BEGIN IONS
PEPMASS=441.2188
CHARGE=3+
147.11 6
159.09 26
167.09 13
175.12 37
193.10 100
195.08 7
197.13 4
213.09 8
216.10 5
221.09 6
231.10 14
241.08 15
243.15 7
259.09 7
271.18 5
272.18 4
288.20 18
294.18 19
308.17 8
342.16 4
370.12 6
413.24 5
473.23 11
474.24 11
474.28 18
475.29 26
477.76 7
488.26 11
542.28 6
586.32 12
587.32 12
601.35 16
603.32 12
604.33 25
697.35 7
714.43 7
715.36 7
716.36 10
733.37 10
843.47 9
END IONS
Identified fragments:
* 147.11 = y1 +K
* 294.18 = y2 +F
* 488.26 = y3 +H[Carbamidomethyl]
* 601.35 = y4 +I
* 714.43 = y5 +I
* 843.47 = y6 +E
* 221.09 = b2 +GY
* 413.24 = y6-H2O^2
* 477.76 = y7-H2O^2
* 542.28 = y8-H2O^2
* 193.10 = a2
Top candidate: GYEEEIIH[Carbamidomethyl]FK (confidence 90%)
Mass error: -0.3 ppm | Bonds covered: 7 of 9 | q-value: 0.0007 | Species: Homo sapiens | Precursor neutral mass: 1320.635 Da | Order not shown by the fragments: G1-Y2

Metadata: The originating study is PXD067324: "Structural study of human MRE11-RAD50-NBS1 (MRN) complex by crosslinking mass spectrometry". The sample is from Homo sapiens. The protein sample was treated with trypsin for digestion. Measurements were performed with Orbitrap Exploris 480 as the instrument. Peaks come from MaxQuant's processed lists, in which most multiply charged fragments are given as 1+.